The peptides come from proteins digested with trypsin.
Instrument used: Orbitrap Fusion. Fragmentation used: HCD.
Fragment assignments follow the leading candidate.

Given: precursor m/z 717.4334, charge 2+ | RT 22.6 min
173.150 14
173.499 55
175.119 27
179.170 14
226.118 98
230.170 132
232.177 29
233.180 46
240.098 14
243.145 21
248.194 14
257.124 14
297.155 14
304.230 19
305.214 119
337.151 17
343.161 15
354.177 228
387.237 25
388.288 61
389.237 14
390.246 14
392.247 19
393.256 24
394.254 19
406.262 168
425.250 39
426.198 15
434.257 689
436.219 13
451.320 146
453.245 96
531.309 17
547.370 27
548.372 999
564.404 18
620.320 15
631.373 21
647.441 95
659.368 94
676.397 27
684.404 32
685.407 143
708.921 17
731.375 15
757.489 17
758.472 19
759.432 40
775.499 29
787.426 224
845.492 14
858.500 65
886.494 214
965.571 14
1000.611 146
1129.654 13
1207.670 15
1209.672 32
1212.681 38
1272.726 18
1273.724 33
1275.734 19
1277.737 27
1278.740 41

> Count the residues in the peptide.
Residue count: 7.

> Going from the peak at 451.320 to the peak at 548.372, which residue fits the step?
The gap comes to 97.052. The residue that fits is proline (P), residue mass 97.053.

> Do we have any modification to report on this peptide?
Yes. Present: a TMTpro tag on the N-terminus and a TMTpro tag on K7.

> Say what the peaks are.
* 226.118 = PQ internal
* 257.124 = QQ internal
* 305.214 = whole tag
* 354.177 = PQQ internal
* 406.262 = a1
* 434.257 = b1
* 451.320 = y1
* 453.245 = PQQV internal
* 531.309 = b2
* 548.372 = y2
* 631.373 = a3
* 647.441 = y3
* 659.368 = b3
* 708.921 = precursor-NH3²⁺
* 757.489 = y4-H2O
* 758.472 = y4-NH3
* 759.432 = a4
* 775.499 = y4
* 787.426 = b4
* 858.500 = a5
* 886.494 = b5
* 1000.611 = y6

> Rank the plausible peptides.
[TMTpro]-EPQQVPK[TMTpro] (99%)